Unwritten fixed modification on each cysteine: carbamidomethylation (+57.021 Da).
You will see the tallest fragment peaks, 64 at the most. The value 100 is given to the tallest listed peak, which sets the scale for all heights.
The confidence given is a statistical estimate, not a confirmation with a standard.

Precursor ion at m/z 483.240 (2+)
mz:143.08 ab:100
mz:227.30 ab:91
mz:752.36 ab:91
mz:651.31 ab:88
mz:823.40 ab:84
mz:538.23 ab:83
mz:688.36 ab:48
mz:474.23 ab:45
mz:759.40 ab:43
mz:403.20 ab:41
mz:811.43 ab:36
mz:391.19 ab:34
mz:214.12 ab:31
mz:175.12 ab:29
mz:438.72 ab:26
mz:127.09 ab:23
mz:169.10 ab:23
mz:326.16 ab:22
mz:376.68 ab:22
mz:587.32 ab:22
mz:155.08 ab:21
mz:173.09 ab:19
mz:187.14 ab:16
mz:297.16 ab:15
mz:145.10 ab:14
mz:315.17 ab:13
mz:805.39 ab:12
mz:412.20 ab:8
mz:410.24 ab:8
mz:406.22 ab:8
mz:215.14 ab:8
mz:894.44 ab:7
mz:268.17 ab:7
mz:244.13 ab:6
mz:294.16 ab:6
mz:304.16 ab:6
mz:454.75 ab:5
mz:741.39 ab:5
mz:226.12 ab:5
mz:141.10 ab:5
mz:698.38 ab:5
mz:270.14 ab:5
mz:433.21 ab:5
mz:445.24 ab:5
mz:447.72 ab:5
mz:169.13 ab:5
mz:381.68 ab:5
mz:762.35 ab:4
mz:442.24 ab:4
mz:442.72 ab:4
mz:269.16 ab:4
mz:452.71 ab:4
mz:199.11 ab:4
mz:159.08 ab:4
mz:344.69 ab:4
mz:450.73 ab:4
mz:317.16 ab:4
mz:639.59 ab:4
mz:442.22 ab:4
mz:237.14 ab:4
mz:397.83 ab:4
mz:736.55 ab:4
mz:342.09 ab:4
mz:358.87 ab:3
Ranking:
- AAATLM(ox)SER (99%)
Modifications: oxidation on M6
Theoretical neutral mass: 964.4648 Da
Intensity explained: 78%
Bonds covered: 8 of 8
From protein: Band 3 anion transport protein (SLC4A1, P02730)
Taxon: Homo sapiens
Neutral mass: 964.465 Da
Fragment annotation: b2 143.08, internal AT-CO 145.10, internal AT-H2O 155.08, internal AT 173.09, y1 175.12, internal TL-CO 187.14, b3 214.12, internal TL 215.14, internal AAT-H2O 226.12, internal AAT 244.13, y5-CH4SO++ 294.16, b4-H2O 297.16, y2 304.16, b4 315.17, y5-H2O++ 317.16, y5++ 326.16, y6-CH4SO++ 344.69, y6++ 376.68, y3 391.19, y7-H2O++ 403.20, b5-H2O 410.24, y7++ 412.20, internal ATLM(ox) 433.21, y8-H2O++ 438.72, y8++ 447.72, p-H2O++ 474.23, y4 538.23, y5-CH4SO 587.32, y5 651.31, y6-CH4SO 688.36, y6 752.36, y7-CH4SO 759.40, y7-H2O 805.39, y7 823.40, y8 894.44

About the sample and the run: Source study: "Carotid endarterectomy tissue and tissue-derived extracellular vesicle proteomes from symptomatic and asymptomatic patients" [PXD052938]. The sample material stems from Homo sapiens. Digestion protease: trypsin. Setup: Orbitrap Exploris 480, HCD.